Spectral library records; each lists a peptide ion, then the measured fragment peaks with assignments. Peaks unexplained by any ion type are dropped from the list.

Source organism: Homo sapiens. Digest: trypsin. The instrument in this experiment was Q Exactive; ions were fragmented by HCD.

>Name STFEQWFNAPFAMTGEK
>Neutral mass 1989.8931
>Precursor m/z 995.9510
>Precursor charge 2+
MZ | Abund | assignment
120.08 | 100 | imm(F)
129.10 | 9 | y1-H2O
130.09 | 11 | y1-NH3
141.10 | 5 | int. AP-CO
147.11 | 19 | y1
159.08 | 6 | int. TG
159.09 | 15 | imm(W)
161.09 | 8 | a2
169.10 | 6 | int. AP
171.08 | 10 | b2-H2O
189.09 | 8 | b2
217.13 | 14 | int. PF-CO
240.10 | 8 | int. EQ-H2O
245.13 | 11 | int. PF
249.12 | 10 | int. TF
258.11 | 8 | int. EQ
258.14 | 6 | y2-H2O
277.12 | 24 | int. FE
316.17 | 18 | int. APF
318.14 | 23 | b3-H2O
333.18 | 16 | y3
387.20 | 5 | int. APFA
405.18 | 14 | int. FEQ
434.22 | 28 | y4
465.20 | 9 | b4
565.26 | 10 | y5
575.25 | 5 | b5-H2O
593.26 | 14 | b5
636.30 | 13 | y6
779.34 | 19 | b6
880.42 | 56 | y8
901.91 | 7 | y15^2
926.40 | 7 | b7
951.46 | 19 | y9
987.43 | 10 | precursor-NH3^2
1065.50 | 39 | y10
1111.49 | 16 | b9
1212.57 | 41 | y11
1398.64 | 20 | y12
1526.72 | 10 | y13
Reliability: 0.99

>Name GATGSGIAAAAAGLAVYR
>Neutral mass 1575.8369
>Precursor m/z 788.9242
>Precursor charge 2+
MZ | Abund | assignment
129.07 | 6 | b2
136.08 | 9 | imm(Y)
143.12 | 8 | int. GI-CO
159.08 | 6 | int. TG
171.11 | 6 | int. GI
175.12 | 21 | y1
200.10 | 5 | int. AAG
212.10 | 7 | b3-H2O
214.12 | 6 | int. AAA
230.11 | 7 | b3
242.15 | 12 | int. GIA
269.13 | 7 | b4-H2O
313.18 | 10 | int. GIAA
321.16 | 9 | y2-NH3
338.18 | 13 | y2
356.15 | 9 | b5-H2O
413.18 | 9 | b6-H2O
431.18 | 8 | b6
437.25 | 10 | y3
508.29 | 14 | y4
516.28 | 9 | a7
526.26 | 25 | b7-H2O
544.27 | 14 | b7
597.30 | 12 | b8-H2O
615.31 | 14 | b8
621.38 | 5 | y5
668.33 | 9 | b9-H2O
678.39 | 38 | y6
686.35 | 12 | b9
724.89 | 5 | y16^2
739.37 | 8 | b10-H2O
749.43 | 33 | y7
757.39 | 12 | b10
779.92 | 13 | precursor-H2O^2
820.47 | 43 | y8
828.42 | 9 | b11
891.50 | 49 | y9
899.46 | 11 | b12
962.54 | 62 | y10
1033.58 | 100 | y11
1140.61 | 5 | b15
1146.66 | 13 | y12
1203.68 | 19 | y13
1290.71 | 7 | y14
Reliability: 0.99

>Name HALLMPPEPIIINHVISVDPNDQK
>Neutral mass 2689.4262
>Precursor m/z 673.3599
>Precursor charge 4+
MZ | Abund | assignment
110.07 | 70 | imm(H)
129.10 | 24 | y1-H2O
130.09 | 8 | y1-NH3
147.11 | 11 | y1
183.15 | 26 | int. PI-CO
195.11 | 9 | int. PP
199.11 | 15 | int. PE-CO
209.10 | 27 | b2
211.14 | 18 | int. PI
227.10 | 21 | int. PE
252.11 | 7 | int. NH
257.16 | 6 | y2-H2O
258.14 | 10 | y2-NH3
275.17 | 11 | y2
304.18 | 14 | b3-H2O
322.19 | 17 | b3
324.16 | 29 | int. PPE
324.23 | 9 | int. PII
327.13 | 11 | int. DPN
332.19 | 21 | b6^2
380.71 | 9 | b7^2
435.27 | 37 | b4
538.32 | 13 | a5
566.31 | 100 | b5
663.37 | 7 | b6
688.41 | 7 | int. PIIINH
709.05 | 39 | y19^3
716.31 | 8 | y6
889.46 | 30 | b8
901.49 | 56 | y16^2
1014.54 | 19 | y18^2
Reliability: 0.99